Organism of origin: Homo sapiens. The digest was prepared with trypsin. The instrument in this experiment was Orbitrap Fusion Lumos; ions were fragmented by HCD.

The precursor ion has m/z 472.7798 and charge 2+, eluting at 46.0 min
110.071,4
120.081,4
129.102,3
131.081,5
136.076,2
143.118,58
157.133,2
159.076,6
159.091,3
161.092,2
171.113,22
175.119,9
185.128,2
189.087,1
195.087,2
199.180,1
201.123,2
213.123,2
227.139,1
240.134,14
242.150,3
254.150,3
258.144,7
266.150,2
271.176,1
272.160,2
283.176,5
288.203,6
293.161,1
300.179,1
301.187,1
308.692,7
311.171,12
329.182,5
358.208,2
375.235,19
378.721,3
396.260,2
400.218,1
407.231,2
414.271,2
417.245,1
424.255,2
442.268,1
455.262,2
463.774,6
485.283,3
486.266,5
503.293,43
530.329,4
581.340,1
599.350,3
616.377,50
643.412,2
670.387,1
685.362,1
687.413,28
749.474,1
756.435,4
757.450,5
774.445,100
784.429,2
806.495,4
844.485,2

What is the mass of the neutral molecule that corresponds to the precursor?
Evaluating 2 × (m/z − 1.00728) gives 943.545 Da.

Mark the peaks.
  175.119 y1 +R
  288.203 y2 +L
  375.235 y3 +S
  503.293 y4 +Q
  616.377 y5 +L
  308.692 y5^2
  687.413 y6 +A
  774.445 y7 +S
  171.113 b2 +GL
  258.144 b3 +S
  329.182 b4 +A
  442.268 b5 +L
  271.176 y2-17
  358.208 y3-17
  485.283 y4-18
  486.266 y4-17
  599.350 y5-17
  300.179 y5-17^2
  670.387 y6-17
  756.435 y7-18
  378.721 y7-18^2
  240.134 b3-18
  311.171 b4-18
  424.255 b5-18
  143.118 a2
  301.187 a4
  414.271 a5
  463.774 precursor-18^2
  131.081 int. SA-28
  157.133 int. AL-28
  159.076 int. SA
  185.128 int. AL
  201.123 int. LS
  242.150 int. LQ
  254.150 int. LSA-18
  272.160 int. LSA
  400.218 int. SALQ

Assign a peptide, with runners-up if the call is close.
GLSALQSLR
ID confidence: 0.99

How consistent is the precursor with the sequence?
Calculated m/z 472.7798 implies an error of 0.0 ppm.